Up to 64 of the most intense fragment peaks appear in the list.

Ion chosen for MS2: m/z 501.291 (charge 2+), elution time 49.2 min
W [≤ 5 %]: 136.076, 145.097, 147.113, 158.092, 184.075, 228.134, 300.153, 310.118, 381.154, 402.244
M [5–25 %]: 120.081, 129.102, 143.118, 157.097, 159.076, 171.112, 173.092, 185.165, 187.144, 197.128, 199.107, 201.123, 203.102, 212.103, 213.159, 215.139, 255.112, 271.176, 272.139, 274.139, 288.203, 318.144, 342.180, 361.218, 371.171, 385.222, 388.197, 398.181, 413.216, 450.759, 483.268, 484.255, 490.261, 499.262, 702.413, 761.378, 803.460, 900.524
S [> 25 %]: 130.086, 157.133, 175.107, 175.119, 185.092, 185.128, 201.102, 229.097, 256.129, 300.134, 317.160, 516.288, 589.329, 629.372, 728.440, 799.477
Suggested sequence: TTAVLNNLR, almost certain, 99%
Molecular formula: C42H76N14O14
Theoretical neutral mass: 1000.5665 Da
Explained intensity: 47%
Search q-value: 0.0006
Protein match: Tyrosinase (melC2, A0A2B4RPF7)
Protein positions: 388-396
Ions assigned: 143.118 [int. AV-CO]; 145.097 [int. TA-CO]; 158.092 [y1-NH3+]; 171.112 [int. AV]; 173.092 [int. TA]; 175.107 [a2+]; 175.119 [y1+]; 185.092 [b2-H2O+]; 185.165 [int. VL-CO]; 203.102 [b2+]; 213.159 [int. VL]; 228.134 [int. LN]; 256.129 [b3-H2O+]; 271.176 [y2-NH3+]; 274.139 [b3+]; 288.203 [y2+]; 385.222 [y3-NH3+]; 402.244 [y3+]; 499.262 [y4-NH3+]; 516.288 [y4+]; 629.372 [y5+]; 728.440 [y6+]; 799.477 [y7+]; 900.524 [y8+]

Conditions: The sample comes from Stylophora pistillata. Sample details: material: skeleton (cleaned skeletal powder); treatment: BS3 cross-linking; extract: EDTA-insoluble skeletal organic matrix. The sample was digested using trypsin. For these measurements the instrument was Q Exactive HF.